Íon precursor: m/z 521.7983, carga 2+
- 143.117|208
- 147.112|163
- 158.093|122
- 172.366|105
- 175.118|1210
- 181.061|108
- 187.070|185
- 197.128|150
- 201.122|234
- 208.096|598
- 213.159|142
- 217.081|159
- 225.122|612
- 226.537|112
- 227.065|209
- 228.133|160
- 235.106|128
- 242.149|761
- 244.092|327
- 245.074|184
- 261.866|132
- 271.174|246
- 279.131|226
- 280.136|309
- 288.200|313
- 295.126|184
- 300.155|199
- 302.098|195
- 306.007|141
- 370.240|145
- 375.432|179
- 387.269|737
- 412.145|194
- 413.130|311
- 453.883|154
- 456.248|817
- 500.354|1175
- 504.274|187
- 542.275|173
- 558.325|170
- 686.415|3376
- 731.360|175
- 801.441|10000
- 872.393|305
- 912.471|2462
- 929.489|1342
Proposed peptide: LQDGEIVIR (0.99)
Chemical formula: C45H79N13O15 | Calculated monoisotopic mass: 1041.5819 Da | Share of listed intensity explained: 77% | Bond coverage: 6 of 8 | Measured neutral mass: 1041.582 Da
Peak annotations: 158.093 y(1)-NH3, 175.118 y(1), 187.070 internal GE, 213.159 internal IV, 225.122 b(2)-NH3, 242.149 b(2), 244.092 internal QD, 271.174 y(2)-NH3, 288.200 y(2), 300.155 internal GEI, 302.098 internal DGE, 370.240 y(3)-NH3, 387.269 y(3), 456.248 y(8)-H2O^2+, 500.354 y(4), 686.415 y(6), 801.441 y(7), 912.471 y(8)-NH3

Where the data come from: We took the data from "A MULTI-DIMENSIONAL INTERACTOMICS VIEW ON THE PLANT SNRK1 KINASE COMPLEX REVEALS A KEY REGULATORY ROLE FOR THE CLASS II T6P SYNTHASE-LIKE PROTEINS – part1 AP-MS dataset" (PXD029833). Biological source: Arabidopsis thaliana. Digestion protease: trypsin.